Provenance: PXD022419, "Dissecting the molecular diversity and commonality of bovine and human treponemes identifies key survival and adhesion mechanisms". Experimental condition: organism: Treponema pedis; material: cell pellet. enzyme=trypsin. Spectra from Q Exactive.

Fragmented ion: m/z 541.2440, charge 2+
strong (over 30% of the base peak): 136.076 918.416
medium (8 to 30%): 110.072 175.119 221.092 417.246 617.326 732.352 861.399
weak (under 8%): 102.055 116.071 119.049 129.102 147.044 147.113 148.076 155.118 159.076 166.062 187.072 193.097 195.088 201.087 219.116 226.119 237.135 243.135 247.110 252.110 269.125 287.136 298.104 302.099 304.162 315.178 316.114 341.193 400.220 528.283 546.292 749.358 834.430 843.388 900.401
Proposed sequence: YGEDAELER, 0.99
Formula: C45H68N12O19; Intensity explained: 82%; From protein: Lipoprotein (TPE_2796, S6A2D3); Order not shown by the fragments: none
Fragment annotation:
y1	175.12
y2	304.16
y3	417.25
y4	546.29
y5	617.33
y6	732.35
y7	861.40
y8	918.42
b2	221.09
y2-NH3	287.14
y3-NH3	400.22
y4-H2O	528.28
y7-H2O	843.39
y8-H2O	900.40
a2	193.10
int GE-CO	159.08
int GE	187.07
int AE	201.09
int EL	243.14
int EDA-H2O	298.10
int GED	302.10
int EDA	316.11
E immonium	102.06
Y immonium	136.08